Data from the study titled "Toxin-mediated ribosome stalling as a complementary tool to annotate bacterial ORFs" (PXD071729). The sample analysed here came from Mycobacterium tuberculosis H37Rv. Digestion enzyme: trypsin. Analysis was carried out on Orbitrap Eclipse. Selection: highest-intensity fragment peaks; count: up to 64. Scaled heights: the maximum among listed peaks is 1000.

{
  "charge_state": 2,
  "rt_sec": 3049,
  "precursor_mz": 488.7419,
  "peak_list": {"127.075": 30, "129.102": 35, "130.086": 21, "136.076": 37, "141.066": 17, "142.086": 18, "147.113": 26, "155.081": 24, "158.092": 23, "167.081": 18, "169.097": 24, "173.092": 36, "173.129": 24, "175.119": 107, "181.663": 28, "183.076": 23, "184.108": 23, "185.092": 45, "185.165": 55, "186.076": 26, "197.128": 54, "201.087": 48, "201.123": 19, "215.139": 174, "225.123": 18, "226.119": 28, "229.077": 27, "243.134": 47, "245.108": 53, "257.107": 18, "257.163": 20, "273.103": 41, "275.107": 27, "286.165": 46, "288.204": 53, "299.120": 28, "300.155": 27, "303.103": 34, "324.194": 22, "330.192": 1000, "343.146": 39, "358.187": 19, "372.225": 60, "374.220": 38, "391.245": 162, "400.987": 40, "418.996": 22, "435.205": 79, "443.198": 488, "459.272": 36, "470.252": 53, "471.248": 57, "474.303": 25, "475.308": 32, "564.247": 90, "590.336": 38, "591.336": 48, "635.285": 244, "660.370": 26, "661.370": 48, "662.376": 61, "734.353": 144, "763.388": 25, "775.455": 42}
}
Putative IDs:
- ELVAEMER (firm, 99%)
Mods: none | Molecular formula: C40H69N11O15S | Monoisotopic mass: 975.4695 Da | Mass error: -0.3 ppm | Explained intensity: 22% | From protein: Possible transcriptional regulatory protein (Probably TetR-family) (Rv3160c, O53310) | Organism: Mycobacterium tuberculosis | Precursor neutral mass: 975.469 Da | Order taken from the database: E1-L2, M6-E7
Interpreted peaks: 158.092 -> y1-NH3; 175.119 -> y1; 215.139 -> a2; 225.123 -> b2-H2O; 243.134 -> b2; 300.155 -> int VAE; 324.194 -> b3-H2O; 435.205 -> y3; 564.247 -> y4; 635.285 -> y5; 734.353 -> y6